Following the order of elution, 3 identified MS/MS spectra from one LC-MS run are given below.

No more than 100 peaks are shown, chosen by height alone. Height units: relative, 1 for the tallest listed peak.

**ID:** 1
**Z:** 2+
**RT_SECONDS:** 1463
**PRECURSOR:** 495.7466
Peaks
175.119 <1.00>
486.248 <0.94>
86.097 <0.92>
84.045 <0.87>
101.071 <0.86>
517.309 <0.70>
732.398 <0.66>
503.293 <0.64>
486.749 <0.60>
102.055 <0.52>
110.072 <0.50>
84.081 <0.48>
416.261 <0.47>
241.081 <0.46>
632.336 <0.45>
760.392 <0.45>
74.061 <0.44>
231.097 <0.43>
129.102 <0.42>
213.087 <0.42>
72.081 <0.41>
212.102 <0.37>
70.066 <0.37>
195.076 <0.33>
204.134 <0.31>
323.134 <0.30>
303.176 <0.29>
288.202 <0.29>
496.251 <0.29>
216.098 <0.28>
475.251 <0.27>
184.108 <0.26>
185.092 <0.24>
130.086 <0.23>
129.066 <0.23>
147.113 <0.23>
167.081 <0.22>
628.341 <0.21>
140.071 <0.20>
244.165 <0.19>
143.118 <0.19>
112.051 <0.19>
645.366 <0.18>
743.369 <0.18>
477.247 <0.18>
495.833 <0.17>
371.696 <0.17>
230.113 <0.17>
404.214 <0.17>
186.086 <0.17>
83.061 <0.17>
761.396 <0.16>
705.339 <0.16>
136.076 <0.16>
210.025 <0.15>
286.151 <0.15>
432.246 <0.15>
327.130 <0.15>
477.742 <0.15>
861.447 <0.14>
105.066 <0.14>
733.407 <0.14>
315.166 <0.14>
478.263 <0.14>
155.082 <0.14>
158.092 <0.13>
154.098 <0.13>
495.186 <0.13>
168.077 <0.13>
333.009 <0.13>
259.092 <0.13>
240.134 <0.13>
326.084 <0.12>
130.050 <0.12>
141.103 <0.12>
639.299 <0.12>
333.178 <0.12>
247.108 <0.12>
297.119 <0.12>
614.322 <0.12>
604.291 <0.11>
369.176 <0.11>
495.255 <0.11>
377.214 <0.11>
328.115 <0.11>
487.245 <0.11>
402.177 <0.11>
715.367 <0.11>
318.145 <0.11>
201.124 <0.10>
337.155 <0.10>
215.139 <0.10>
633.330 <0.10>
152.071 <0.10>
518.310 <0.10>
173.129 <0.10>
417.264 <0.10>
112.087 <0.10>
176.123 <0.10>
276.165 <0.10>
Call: EESQTQIR - secure, 99%
Elemental formula: C39H67N13O17 | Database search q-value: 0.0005 | Taxon: Mus musculus
Peak labels: Imm-T (74.061), Imm-E-H2O (84.045), Imm-L/I (86.097), Imm-Q (101.071), a1 (102.055), Imm-R-NH3 (112.087), y1-NH3 (158.092), y1 (175.119), y1 isotope (176.123), a2 (231.097), b2-H2O (241.081), b2 (259.092), y2 (288.202), b3-H2O (328.115), y3 (416.261), y3 isotope (417.264), y4 (517.309), y4 isotope (518.310), y5-NH3 (628.341), y5 (645.366), y6-NH3 (715.367), y6 (732.398), y6 isotope (733.407), y7 (861.447)

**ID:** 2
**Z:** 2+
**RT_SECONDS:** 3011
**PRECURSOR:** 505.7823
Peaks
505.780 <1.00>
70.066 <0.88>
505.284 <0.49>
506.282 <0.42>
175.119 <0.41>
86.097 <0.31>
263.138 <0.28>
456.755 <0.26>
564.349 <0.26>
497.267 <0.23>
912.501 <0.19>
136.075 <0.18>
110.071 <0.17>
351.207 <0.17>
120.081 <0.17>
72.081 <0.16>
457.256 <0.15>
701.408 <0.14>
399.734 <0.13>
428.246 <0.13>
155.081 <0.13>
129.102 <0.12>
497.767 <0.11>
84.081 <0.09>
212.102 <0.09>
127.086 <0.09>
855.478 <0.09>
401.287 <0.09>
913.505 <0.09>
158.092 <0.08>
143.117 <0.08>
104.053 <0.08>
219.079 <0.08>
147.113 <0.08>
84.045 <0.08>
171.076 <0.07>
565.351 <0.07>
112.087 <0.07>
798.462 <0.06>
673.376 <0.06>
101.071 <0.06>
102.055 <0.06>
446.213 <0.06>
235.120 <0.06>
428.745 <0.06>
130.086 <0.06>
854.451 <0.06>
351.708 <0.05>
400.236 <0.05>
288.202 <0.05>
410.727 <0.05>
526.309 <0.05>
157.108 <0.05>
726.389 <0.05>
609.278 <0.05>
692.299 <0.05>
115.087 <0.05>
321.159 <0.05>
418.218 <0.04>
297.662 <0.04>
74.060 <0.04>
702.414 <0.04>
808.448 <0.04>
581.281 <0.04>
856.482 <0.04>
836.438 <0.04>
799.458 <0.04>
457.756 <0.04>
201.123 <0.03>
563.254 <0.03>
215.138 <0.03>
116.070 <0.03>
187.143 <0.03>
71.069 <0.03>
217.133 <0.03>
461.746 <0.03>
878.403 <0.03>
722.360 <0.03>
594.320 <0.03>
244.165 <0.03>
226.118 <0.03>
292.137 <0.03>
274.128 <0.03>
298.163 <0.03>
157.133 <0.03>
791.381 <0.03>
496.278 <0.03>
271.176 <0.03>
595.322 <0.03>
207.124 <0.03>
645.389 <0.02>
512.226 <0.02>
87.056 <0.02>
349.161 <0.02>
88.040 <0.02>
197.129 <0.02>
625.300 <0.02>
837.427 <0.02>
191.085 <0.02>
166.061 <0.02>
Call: RQLQFYR - probable, 95%
Elemental formula: C46H71N15O11 | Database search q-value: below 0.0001 | Taxon: Mus musculus
Peak labels: Imm-Q-NH3 (84.045), Imm-L/I (86.097), Imm-Q (101.071), Imm-R-NH3 (112.087), Imm-F (120.081), Imm-Y (136.075), y1-H2O (157.108), y1-NH3 (158.092), y1 (175.119), y2-NH3 (321.159), parent-NH3++ (497.267), parent-NH3++ isotope (497.767), parent++ (505.780), parent++ isotope (506.282), b4 (526.309), b5 (673.376), y5 (726.389), a6 (808.448), b6 (836.438), y6-NH3 (837.427), y6 (854.451)
Likely interfering peptide: PGGPHYILR, 2+, precursor 505.28. Ions: b2 (155.081), b3 (212.102), y2 (288.202), y3 (401.287), b5 (446.213), y4 (564.349), b6 (609.278), y5 (701.408), b7 (722.360), y6 (798.462), y7 (855.478), y8 (912.501)

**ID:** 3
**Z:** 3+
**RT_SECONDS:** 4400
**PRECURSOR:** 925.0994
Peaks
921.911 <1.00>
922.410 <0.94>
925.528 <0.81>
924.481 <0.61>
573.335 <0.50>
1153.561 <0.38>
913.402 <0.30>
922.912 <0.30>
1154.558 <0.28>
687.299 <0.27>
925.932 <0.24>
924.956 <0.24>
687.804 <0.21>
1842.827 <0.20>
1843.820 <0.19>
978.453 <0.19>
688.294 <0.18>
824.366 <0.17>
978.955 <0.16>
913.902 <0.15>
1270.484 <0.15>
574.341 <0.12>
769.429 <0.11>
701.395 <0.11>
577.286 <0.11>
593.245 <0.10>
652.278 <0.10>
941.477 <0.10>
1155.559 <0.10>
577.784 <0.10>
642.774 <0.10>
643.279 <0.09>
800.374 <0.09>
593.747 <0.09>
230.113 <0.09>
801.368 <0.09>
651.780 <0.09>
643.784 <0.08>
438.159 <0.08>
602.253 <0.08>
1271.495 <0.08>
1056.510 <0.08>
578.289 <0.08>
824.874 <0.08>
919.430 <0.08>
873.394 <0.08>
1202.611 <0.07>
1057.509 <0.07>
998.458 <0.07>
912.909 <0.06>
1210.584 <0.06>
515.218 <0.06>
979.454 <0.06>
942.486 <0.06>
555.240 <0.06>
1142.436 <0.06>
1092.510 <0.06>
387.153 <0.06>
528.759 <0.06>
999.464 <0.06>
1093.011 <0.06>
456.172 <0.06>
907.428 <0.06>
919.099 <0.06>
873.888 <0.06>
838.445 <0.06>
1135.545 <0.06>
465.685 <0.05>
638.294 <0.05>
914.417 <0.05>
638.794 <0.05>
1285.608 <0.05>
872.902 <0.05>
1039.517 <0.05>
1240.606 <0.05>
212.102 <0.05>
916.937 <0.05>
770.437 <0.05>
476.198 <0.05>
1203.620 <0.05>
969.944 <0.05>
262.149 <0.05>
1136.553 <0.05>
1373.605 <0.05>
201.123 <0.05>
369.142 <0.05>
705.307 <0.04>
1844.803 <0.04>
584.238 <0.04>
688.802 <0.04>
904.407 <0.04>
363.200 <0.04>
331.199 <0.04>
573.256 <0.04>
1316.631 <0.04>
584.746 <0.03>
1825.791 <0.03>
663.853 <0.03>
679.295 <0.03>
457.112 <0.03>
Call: QTSSSVDIIPGSC[Carbamidomethyl]NSSNNSHQPLTSR - secure, 99%
Elemental formula: C110H181N37O45S | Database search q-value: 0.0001 | Taxon: Mus musculus
Peak labels: b2-H2O (212.102), b2 (230.113), y2 (262.149), y3 (363.200), b4-NH3 (387.153), b6-NH3 (573.256), y5 (573.335), y5 isotope (574.341), y10++ (577.286), y10++ isotope (577.784), y10++ 2nd isotope (578.289), b7-H2O (687.299), y6 (701.395), b7 (705.307), b8-H2O (800.374), y7 (838.445), y16++ (873.394), y17-H2O++ (912.909), y17-NH3++ (913.402), y17-NH3++ isotope (913.902), parent-H2O+++ (919.099), parent-H2O+++ isotope (919.430), y17++ (921.911), y17++ isotope (922.410), y17++ 2nd isotope (922.912), y18-NH3++ (969.944), y18++ (978.453), y18++ isotope (978.955), y18++ 2nd isotope (979.454), y9 (1039.517), y20++ (1092.510), y20++ isotope (1093.011), y10-H2O (1135.545), y10-H2O isotope (1136.553), y10 (1153.561), y10 isotope (1154.558), y10 2nd isotope (1155.559), y11 (1240.606), y17-NH3 (1825.791), y17 (1842.827), y17 isotope (1843.820)

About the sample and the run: This sample is of Mus musculus origin. Sample conditions: genotype: wild type. Protease: trypsin. These are HCD spectra acquired on Q Exactive Plus.